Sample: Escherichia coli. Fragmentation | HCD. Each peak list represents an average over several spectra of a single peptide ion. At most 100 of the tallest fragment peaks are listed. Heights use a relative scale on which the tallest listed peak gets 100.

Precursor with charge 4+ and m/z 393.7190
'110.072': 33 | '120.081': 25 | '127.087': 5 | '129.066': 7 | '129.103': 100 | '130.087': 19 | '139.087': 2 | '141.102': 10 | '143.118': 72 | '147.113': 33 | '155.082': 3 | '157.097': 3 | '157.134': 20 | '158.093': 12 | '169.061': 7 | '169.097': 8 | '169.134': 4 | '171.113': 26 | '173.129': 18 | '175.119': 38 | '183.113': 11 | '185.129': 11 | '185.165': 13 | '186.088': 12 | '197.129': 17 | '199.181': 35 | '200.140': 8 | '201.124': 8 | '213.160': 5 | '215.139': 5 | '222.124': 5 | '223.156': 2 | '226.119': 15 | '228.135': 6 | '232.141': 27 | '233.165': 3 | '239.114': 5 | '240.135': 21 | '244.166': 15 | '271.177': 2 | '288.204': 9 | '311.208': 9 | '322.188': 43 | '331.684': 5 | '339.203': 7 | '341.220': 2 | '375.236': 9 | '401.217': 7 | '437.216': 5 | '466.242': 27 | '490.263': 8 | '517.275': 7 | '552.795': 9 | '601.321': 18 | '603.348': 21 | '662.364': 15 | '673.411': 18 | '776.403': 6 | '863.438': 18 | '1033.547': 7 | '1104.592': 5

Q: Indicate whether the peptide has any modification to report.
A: None to report.

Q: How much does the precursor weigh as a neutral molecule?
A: The expression (m/z − 1.00728) × 4 evaluates to 1570.847 Da.

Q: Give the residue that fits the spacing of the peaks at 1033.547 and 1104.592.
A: The gap equals 71.045 and corresponds to alanine (A), which has a residue mass of 71.037.

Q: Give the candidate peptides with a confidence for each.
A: IEKPAGISNPKDFR, confident, 99%

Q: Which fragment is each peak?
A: y(1) (175.12); y(2) (322.19); y(3) (437.22); y(5) (662.36); y(5)^2 (331.68); y(6) (776.40); y(7) (863.44); y(9) (1033.55); y(9)^2 (517.28); y(10) (1104.59); y(10)^2 (552.80); y(11)^2 (601.32); y(11)^3 (401.22); y(1)-NH3 (158.09); a(2) (215.14); int(PAG) (226.12); int(PAGI) (339.20); imm(F) (120.08)

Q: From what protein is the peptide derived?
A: Serine/threonine kinase YeaG (yeaG, P0ACY3), residues 540 to 553.

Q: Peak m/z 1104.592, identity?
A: The peak at m/z 1104.592 is y(10): the last 10 residues (AGISNPKDFR), charge 1+.

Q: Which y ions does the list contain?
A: y1, y2, y3, y5, y6, y7, y9, y10 and y11.